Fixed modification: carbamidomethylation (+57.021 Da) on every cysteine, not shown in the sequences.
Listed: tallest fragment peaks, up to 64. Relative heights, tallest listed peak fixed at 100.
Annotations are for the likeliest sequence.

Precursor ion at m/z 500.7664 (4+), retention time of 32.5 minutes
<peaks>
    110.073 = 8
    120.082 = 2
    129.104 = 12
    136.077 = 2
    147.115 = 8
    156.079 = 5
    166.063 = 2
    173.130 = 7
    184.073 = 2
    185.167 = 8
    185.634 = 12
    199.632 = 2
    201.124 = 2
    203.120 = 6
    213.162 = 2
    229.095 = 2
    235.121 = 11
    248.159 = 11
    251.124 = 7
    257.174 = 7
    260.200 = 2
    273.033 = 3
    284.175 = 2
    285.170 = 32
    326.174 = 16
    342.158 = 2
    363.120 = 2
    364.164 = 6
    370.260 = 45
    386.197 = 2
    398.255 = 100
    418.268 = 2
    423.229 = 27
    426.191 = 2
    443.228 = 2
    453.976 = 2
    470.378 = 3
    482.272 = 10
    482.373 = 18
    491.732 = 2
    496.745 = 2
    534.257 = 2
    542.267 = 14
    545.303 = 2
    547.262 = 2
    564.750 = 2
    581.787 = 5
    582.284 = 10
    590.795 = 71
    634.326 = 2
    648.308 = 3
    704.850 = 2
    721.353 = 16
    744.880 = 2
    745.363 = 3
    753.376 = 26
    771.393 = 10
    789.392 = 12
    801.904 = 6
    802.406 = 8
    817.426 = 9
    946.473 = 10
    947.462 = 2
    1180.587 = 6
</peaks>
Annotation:
398.255 b3
590.795 y11^2
370.260 a3
285.170 b2
423.229 int. PPLD
753.376 y14^2
326.174 int. PLD
542.267 y10^2
129.104 y1-18
248.159 b4^2
235.121 int. PH
946.473 y9
582.284 y11-17^2
817.426 y8
147.115 y1
802.406 y15^2+i
110.073 H immonium
257.174 a2
1180.587 y11
801.904 y15^2
364.164 int. PHE
581.787 y11-18^2
648.308 y12^2
418.268 y4
199.632 b3^2
704.850 y13^2
260.200 y2
229.095 int. NN
201.124 y4-17^2
Peptide: RQIPPLDPHENGNNGTIK (0.99)
Modified residues: none
Molecular formula: C85H138N28O28
Theoretical neutral mass: 1999.0235 Da
Precursor error: +6.5 ppm
Share of listed intensity explained: 74%
Neutral mass: 1999.036 Da

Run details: Species of origin: Homo sapiens. Fragmentation | HCD.